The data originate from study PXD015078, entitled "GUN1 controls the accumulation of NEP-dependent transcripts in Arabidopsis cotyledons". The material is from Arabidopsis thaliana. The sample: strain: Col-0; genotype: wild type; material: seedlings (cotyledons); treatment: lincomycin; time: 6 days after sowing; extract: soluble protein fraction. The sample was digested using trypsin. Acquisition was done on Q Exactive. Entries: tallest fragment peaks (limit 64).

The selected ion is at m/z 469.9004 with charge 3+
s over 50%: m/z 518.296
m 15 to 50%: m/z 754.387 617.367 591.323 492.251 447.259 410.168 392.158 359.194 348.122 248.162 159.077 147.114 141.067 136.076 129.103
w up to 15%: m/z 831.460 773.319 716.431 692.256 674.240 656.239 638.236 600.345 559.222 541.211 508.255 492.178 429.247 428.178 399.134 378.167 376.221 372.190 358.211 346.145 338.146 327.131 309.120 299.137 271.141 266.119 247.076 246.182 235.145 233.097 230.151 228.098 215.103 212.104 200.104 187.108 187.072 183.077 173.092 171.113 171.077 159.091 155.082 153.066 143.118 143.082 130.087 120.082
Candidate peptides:
* EAGSTMDVVAAQTK: 0.99
Formula: C57H98N16O23S
Precursor error: +5.8 ppm
Share of listed intensity explained: 59%
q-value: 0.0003
Source protein: Triosephosphate isomerase, cytosolic (CTIMC, P48491)
Position in protein: 136-149
Organism: Arabidopsis thaliana
Residues the ladder does not order: E1-M6
Peak identities:
m/z 129.103: y1-H2O
m/z 130.087: y1-NH3
m/z 143.082: AA internal
m/z 143.118: VA-CO internal
m/z 147.114: y1
m/z 171.113: VA internal
m/z 173.092: a2
m/z 183.077: b2-H2O
m/z 187.108: DV-CO internal
m/z 200.104: AQ internal
m/z 215.103: DV internal
m/z 230.151: y2-H2O
m/z 233.097: TM internal
m/z 247.076: MD internal
m/z 248.162: y2
m/z 271.141: AAQ internal
m/z 327.131: b4-H2O
m/z 346.145: MDV internal
m/z 348.122: TMD internal
m/z 358.211: y3-H2O
m/z 359.194: y3-NH3
m/z 372.190: AAQT internal
m/z 376.221: y3
m/z 428.178: b5-H2O
m/z 429.247: y4-H2O
m/z 447.259: y4
m/z 518.296: y5
m/z 559.222: b6-H2O
m/z 600.345: y6-NH3
m/z 617.367: y6
m/z 692.256: b7
m/z 716.431: y7
m/z 773.319: b8-H2O
m/z 831.460: y8